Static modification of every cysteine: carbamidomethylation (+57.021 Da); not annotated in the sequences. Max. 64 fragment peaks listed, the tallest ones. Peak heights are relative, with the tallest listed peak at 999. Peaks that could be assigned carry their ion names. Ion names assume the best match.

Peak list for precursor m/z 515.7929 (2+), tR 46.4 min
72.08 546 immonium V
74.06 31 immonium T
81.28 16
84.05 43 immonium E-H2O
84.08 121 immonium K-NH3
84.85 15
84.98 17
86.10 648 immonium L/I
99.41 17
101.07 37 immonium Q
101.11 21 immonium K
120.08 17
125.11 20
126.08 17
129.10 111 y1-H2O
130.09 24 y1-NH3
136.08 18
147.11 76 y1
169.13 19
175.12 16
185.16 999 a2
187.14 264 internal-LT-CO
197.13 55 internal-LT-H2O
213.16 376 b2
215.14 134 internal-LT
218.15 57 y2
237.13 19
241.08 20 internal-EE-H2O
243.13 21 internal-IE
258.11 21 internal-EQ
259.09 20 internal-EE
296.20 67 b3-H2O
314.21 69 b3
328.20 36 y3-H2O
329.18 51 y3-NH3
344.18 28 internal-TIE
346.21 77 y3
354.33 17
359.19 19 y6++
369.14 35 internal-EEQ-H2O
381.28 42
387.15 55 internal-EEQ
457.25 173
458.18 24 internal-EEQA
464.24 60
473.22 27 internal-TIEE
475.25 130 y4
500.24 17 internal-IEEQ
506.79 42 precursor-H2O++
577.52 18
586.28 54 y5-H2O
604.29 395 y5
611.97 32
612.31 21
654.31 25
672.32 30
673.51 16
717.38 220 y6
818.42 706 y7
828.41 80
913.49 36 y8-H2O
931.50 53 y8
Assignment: VLTIEEQAK (prob. 99%)
Modifications: none; Monoisotopic mass: 1029.5706 Da; Protein: Malate dehydrogenase (BATR1942_12745, A0ABM5M063); Protein positions: 51-59; Taxon: Bacillus atrophaeus; Precursor neutral mass: 1029.571 Da; Order not shown by the fragments: none

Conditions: The sample was taken from Bacillus atrophaeus ATCC 9372. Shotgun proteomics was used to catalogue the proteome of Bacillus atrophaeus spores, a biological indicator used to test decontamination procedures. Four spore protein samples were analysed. Sample conditions: strain: ATCC 9372; material: spores; extract: SDS-PAGE single band, trypsin digest. The peptides come from proteins digested with trypsin. Spectra from Q Exactive HF.